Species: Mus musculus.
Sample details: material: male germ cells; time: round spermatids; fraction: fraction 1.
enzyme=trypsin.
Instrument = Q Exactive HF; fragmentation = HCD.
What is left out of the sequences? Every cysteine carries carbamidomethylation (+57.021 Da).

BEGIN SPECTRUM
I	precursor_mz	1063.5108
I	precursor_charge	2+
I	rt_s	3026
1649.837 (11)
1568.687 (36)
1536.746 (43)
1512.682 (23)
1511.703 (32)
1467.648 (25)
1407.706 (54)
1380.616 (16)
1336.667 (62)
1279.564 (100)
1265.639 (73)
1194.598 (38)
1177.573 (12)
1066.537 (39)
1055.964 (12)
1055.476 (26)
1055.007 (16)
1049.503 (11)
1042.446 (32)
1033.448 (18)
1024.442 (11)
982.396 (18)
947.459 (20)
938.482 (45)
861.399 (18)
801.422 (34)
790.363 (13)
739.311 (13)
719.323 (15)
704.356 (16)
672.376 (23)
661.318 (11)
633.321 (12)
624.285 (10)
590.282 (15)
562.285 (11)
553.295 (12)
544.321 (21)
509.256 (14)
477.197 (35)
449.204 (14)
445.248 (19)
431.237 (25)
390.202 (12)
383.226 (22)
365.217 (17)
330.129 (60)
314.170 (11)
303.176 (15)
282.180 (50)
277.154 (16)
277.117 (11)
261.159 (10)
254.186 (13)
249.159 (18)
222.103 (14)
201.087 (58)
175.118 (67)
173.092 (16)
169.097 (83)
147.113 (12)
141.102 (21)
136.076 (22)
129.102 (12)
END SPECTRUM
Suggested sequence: AEEFLEAAAQQHEQLQQR (firm)
Theoretical neutral mass: 2125.0188 Da | Observed mass: 2125.007 Da | Residues whose order the peaks leave open: A1-E2
Fragment matches: 175.118: y1; 303.176: y2; 431.237: y3; 544.321: y4; 672.376: y5; 801.422: y6; 938.482: y7; 1066.537: y8; 1194.598: y9; 1265.639: y10; 633.321: y10^2; 1336.667: y11; 1407.706: y12; 704.356: y12^2; 1536.746: y13; 1649.837: y14; 201.087: b2; 330.129: b3; 477.197: b4; 590.282: b5; 719.323: b6; 790.363: b7; 861.399: b8; 1049.503: y8-NH3; 1177.573: y9-NH3; 173.092: a2; 449.204: a4; 562.285: a5; 1055.007: p-NH3^2; 261.159: internal FL; 277.117: internal EF; 314.170: internal LEA; 390.202: internal EFL